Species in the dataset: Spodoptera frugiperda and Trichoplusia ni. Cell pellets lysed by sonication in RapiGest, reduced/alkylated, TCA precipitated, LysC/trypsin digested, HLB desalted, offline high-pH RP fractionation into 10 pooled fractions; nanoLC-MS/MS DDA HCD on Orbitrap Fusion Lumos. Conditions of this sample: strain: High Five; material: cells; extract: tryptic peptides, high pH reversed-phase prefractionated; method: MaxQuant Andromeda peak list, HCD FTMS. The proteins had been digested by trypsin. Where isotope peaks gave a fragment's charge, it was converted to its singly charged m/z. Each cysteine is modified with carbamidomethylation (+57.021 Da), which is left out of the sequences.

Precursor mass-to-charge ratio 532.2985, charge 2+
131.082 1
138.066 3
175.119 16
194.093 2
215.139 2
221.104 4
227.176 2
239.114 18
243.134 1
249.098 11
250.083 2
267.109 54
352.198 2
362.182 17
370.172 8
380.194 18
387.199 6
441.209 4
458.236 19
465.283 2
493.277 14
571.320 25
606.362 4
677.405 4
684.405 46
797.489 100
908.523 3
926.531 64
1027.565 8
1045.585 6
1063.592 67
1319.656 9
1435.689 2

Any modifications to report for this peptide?
No, nothing to report.

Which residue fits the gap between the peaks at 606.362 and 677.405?
The two peaks differ by 71.043; this matches alanine (A), residue mass 71.037.

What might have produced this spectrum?
1. HEILIAPDR (99%)

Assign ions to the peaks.
175.119 = y1, 215.139 = int EI-CO, 227.176 = int IL, 239.114 = a2, 243.134 = int EI, 249.098 = b2-H2O, 267.109 = b2, 352.198 = a3, 362.182 = b3-H2O, 370.172 = y3-NH3, 380.194 = b3, 387.199 = y3, 441.209 = y4-NH3, 458.236 = y4, 465.283 = a4, 493.277 = b4, 571.320 = y5, 606.362 = b5, 677.405 = b6, 684.405 = y6, 797.489 = y7, 908.523 = y8-H2O, 926.531 = y8, 1063.592 = precursor